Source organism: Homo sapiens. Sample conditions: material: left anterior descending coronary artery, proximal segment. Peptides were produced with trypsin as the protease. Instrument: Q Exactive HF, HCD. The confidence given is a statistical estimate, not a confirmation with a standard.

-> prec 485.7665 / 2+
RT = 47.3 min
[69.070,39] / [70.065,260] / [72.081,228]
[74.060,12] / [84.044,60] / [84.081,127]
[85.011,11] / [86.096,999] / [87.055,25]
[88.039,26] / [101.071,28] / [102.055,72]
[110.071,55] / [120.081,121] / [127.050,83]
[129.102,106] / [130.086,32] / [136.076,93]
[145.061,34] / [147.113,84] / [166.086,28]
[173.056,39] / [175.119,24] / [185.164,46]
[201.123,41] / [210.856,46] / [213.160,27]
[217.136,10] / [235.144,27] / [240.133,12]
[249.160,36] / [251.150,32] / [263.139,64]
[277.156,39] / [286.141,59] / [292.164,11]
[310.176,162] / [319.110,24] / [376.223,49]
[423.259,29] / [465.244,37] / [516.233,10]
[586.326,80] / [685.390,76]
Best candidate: GDIVYIYK (confident)
Elemental formula: C47H71N9O13
Calculated mass: 969.5171 Da
Intensity explained: 71%
Bonds covered: 6 of 7
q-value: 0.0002
From protein: Sorbin and SH3 domain-containing protein 1 (SORBS1, Q9BX66)
Location: 817-824
Species: Homo sapiens
Measured neutral mass: 969.518 Da
Residues the ladder does not order: G1-D2
Fragment assignments: {"72.081": "V immonium", "84.081": "K-NH3 immonium", "86.096": "L/I immonium", "88.039": "D immonium", "129.102": "y1-H2O", "130.086": "y1-NH3", "136.076": "Y immonium", "145.061": "a2", "147.113": "y1", "173.056": "b2", "185.164": "int IV-CO", "213.160": "int IV", "235.144": "int VY-CO", "249.160": "int YI-CO", "263.139": "int VY", "277.156": "int YI", "286.141": "b3", "292.164": "y2-H2O", "310.176": "y2", "376.223": "int IVY", "423.259": "y3", "586.326": "y4", "685.390": "y5"}